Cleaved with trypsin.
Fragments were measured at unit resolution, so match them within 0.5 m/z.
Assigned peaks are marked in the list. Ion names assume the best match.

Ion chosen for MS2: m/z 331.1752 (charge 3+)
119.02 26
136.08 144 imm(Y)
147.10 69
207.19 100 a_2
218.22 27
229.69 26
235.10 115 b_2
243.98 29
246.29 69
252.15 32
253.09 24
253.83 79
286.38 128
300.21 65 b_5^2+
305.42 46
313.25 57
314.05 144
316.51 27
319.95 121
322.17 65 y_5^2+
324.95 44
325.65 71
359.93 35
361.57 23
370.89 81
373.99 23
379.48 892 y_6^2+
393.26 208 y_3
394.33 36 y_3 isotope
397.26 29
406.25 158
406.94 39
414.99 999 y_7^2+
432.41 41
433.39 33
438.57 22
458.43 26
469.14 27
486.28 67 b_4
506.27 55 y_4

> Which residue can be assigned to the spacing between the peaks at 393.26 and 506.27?
Delta = 113.01; match: leucine or isoleucine (L/I) (residue mass 113.08).

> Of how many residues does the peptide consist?
Number of residues: 8.

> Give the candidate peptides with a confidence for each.
* YANHLFAR - 99%

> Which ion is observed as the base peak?
m/z 414.99: y_7^2+, the last 7 residues (ANHLFAR), charge 2+.